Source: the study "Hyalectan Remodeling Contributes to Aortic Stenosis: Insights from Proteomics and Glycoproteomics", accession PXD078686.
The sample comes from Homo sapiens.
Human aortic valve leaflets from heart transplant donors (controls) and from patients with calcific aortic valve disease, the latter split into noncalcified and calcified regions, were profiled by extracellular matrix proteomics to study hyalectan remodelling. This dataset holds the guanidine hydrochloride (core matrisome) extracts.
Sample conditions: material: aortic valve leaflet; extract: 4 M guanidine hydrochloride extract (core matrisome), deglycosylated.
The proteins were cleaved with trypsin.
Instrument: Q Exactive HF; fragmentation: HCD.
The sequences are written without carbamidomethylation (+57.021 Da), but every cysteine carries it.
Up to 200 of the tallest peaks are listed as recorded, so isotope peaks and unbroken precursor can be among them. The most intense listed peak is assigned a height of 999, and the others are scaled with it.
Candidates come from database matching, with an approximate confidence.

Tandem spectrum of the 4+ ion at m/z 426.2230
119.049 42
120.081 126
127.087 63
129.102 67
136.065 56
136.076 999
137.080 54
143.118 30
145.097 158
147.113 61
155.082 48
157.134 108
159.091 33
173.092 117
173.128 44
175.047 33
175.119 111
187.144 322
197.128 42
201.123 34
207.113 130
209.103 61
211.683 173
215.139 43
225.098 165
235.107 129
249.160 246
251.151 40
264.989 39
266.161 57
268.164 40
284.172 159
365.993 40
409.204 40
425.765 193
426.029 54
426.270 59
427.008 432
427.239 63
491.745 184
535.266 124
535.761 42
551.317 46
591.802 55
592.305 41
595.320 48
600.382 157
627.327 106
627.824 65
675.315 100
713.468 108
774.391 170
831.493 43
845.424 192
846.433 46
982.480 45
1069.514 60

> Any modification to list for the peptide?
No reportable modification.

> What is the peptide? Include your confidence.
#1 ATLYALSHAVNNYHK, probability 99%

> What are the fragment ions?
147.113 y1 +K, 284.172 y2 +H, 675.315 y5 +NNY, 774.391 y6 +V, 845.424 y7 +A, 982.480 y8 +H, 491.745 y8^2, 1069.514 y9 +S, 535.266 y9^2, 591.802 y10^2 +L, 627.327 y11^2 +A, 173.092 b2 +AT, 129.102 y1-H2O, 266.161 y2-H2O, 155.082 b2-H2O, 268.164 b3-H2O, 145.097 a2, 173.128 int(LS-CO), 187.144 int(TL-CO), 197.128 int(TL-H2O), 201.123 int(LS), 207.113 int(YA-CO), 209.103 int(HA), 215.139 int(TL), 225.098 int(SH), 235.107 int(YA), 136.076 Y immonium, 137.080 Y immonium iso1, 592.305 y10^2 iso1, 627.824 y11^2 iso1, 846.433 y7 iso1

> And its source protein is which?
Apolipoprotein B-100 (APOB, P04114), residues 440 to 454.

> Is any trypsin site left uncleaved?
None.